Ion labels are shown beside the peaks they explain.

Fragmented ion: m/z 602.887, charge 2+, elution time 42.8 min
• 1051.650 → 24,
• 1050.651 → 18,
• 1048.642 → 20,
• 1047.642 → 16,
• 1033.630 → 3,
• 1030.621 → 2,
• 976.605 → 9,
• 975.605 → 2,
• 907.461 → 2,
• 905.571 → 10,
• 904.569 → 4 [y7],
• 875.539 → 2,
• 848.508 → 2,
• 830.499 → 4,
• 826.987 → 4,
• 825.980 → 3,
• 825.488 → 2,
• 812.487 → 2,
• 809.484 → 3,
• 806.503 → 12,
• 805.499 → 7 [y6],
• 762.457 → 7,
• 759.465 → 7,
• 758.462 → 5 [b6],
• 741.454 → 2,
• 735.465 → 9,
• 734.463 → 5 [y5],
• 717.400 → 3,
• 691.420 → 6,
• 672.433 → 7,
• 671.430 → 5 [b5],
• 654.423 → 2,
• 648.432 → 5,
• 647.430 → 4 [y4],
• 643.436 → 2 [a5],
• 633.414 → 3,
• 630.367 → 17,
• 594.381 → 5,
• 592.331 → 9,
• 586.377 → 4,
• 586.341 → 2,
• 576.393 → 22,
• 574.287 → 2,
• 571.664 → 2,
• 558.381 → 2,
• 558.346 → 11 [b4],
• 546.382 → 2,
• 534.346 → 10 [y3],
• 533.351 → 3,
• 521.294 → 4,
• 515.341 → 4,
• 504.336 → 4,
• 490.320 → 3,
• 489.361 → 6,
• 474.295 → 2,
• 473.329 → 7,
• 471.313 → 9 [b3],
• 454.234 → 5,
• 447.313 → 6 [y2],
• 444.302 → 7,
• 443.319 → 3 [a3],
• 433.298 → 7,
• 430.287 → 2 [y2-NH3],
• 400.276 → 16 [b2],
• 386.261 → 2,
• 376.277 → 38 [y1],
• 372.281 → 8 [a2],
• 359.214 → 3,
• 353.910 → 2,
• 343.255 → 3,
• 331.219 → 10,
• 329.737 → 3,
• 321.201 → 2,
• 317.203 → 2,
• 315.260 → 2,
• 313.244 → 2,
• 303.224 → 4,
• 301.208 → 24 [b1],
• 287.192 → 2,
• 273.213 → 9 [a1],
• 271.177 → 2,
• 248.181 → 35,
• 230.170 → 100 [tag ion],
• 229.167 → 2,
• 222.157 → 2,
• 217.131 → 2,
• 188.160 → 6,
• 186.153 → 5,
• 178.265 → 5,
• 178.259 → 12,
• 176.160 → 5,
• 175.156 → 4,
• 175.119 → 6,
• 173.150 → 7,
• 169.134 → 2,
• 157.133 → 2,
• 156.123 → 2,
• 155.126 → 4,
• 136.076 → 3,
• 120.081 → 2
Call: (tmt)-AVASLSAK(tmt), 0.99
Modifications: a TMT 6/10/11-plex tag on the N-terminus and a TMT 6/10/11-plex tag on K8; Monoisotopic mass: 1203.7593 Da; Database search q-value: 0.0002; Stretches of unproven order: none

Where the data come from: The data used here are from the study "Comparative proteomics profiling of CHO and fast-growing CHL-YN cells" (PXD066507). Biological source: Cricetulus griseus. The study compares the proteomes of antibody-producing Chinese hamster lung (CHL-YN) cells, antibody-producing CHO-K1 cells and Chinese hamster lung tissue. The aim is to find which features of the fast-growing CHL-YN host come from the tissue and which are unique to the cell line. Biological triplicates of each group were TMT10plex-labelled, pooled and fractionated into 24 fractions, so each run holds all groups. Conditions of this sample: tmt channels: CHO-K1-IgG cells, CHL-YN-IgG cells, lung tissue (triplicates); fraction: 12. The proteins underwent trypsin digestion. The instrument was Orbitrap Fusion Lumos, and the fragmentation method was HCD.